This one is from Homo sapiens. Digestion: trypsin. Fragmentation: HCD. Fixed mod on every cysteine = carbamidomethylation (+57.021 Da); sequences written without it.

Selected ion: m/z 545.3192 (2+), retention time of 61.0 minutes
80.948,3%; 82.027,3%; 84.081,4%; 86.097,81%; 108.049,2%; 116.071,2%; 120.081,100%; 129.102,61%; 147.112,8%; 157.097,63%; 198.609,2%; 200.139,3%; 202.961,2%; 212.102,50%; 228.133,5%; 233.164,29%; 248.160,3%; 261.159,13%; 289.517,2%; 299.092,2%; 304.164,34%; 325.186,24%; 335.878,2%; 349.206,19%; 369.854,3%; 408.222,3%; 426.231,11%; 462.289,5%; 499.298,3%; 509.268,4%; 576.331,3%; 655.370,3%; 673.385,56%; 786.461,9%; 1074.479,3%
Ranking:
1. [Carbamyl]-LFIPNITTK, near certain, 99%
Theoretical neutral mass: 1088.6230 Da | Precursor error: +0.8 ppm | Share of listed intensity explained: 94% | Bonds covered: 8 of 8 | Protein match: Cell adhesion molecule CEACAM8 (CEACAM8, P31997) | Position in protein: 284-292 | Precursor neutral mass: 1088.624 Da | Order taken from the database: none
Fragment ions: 84.081: immonium K-NH3 | 86.097: immonium L/I | 120.081: immonium F | 129.102: a1+ | 147.112: y1+ | 157.097: b1+ | 200.139: int(NI-CO) | 212.102: int(PN) | 228.133: int(NI) | 233.164: int(FI-CO) | 248.160: y2+ | 261.159: int(FI) | 304.164: b2+ | 325.186: int(IPN) | 349.206: y3+ | 426.231: int(PNIT) | 462.289: y4+ | 576.331: y5+ | 655.370: y6-H2O+ | 673.385: y6+ | 786.461: y7+